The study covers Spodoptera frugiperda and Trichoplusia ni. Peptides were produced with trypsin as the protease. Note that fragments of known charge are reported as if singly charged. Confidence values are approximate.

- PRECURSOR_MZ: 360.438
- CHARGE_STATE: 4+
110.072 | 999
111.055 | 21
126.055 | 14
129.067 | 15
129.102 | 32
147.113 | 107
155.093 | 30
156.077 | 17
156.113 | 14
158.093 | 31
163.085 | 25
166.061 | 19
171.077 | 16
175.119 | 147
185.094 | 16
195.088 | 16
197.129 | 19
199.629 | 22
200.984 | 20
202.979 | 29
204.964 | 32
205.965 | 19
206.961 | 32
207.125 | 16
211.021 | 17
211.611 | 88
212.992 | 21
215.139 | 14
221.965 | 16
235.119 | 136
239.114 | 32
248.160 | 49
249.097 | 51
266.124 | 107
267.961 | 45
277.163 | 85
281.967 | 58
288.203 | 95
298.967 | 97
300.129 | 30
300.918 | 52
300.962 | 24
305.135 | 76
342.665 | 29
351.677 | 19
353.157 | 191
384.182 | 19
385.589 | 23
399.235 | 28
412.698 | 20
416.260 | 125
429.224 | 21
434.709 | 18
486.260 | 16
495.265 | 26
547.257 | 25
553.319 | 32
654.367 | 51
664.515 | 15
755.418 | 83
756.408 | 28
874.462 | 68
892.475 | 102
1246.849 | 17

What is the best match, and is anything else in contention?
{"HQSPPHTTHQIR": "99%"}

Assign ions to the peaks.
  110.072 imm(H)
  158.093 y1-NH3+
  175.119 y1+
  185.094 SP internal
  207.125 PH-CO internal
  235.119 PH internal
  239.114 HT internal
  249.097 b2-NH3+
  266.124 b2+
  277.163 y4++
  288.203 y2+
  342.665 b6++
  353.157 b3+
  384.182 b7-H2O++
  399.235 y3-NH3+
  416.260 y3+
  434.709 b8-H2O++
  486.260 y8-H2O++
  495.265 y8++
  547.257 b5+
  553.319 y4+
  654.367 y5+
  755.418 y6+
  874.462 y7-H2O+
  892.475 y7+